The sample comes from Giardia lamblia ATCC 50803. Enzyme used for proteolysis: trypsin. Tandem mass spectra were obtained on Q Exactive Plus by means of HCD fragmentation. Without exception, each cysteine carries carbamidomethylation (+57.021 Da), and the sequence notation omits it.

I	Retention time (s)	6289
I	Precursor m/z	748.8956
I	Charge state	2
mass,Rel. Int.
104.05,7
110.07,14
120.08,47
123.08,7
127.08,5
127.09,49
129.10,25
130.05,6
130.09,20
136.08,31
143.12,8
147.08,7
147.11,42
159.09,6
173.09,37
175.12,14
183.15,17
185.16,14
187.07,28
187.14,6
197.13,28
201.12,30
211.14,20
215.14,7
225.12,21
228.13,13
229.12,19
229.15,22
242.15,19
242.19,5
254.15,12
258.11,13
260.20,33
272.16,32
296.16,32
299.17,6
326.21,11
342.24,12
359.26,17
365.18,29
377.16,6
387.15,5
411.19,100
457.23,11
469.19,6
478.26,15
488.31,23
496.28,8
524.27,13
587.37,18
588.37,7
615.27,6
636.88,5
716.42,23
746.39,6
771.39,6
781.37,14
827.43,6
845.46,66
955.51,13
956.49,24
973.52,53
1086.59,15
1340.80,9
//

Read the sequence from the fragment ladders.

Precursor record: m/z 748.8956 | charge 2+ | neutral mass 1495.777 Da.

y ladder from the C-terminus, baseline water + proton = 19.018:
y1 147.11: +128.09 = K
y2 260.20: +113.09 = L/I
y3 359.26: +99.06 = V
y4 488.31: +129.05 = E
y5 587.37: +99.06 = V
y6 716.42: +129.05 = E
y7 845.46: +129.04 = E
y8 973.52: +128.06 = Q
y9 1086.59: +113.07 = L/I
What remains between the final y ion and the whole peptide (MH+)? 410.19 = an unassigned stretch

b fragments, read from the N-terminus, starting with one proton (1.007):
b(n) 225.12: +224.11 = an unassigned stretch
b(n) 296.16: +71.04 = A
b(n) 411.19: +115.03 = D
b(n) 524.27: +113.08 = L/I
b(n) 781.37: +257.10 = a gap that fits A + W, or C(+57.02) + P, or E + Q (order open)

So far the sequence reads {224.11}ADLQEEVEVLK, with masses in place of the unread parts. L = Leu or Ile.

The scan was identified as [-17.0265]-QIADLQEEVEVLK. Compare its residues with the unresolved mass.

224.11 = [-17.0265]-QI (calculated 224.116)
Peptide mass: 1495.777 Da (calculated).

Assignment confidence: 99%
Ions assigned:
129.10  y1-H2O
130.09  y1-NH3
147.11  y1
187.07  internal AD
197.13  a2
201.12  internal DL-CO
225.12  b2
229.12  internal DL
242.15  internal LQ
242.19  y2-H2O
258.11  internal QE
260.20  y2
296.16  b3
342.24  y3-NH3
359.26  y3
387.15  internal QEE
411.19  b4
457.23  internal EVEV
478.26  y8-H2O++
488.31  y4
496.28  a5
524.27  b5
587.37  y5
716.42  y6
781.37  b7
845.46  y7
955.51  y8-H2O
956.49  y8-NH3
973.52  y8
1086.59  y9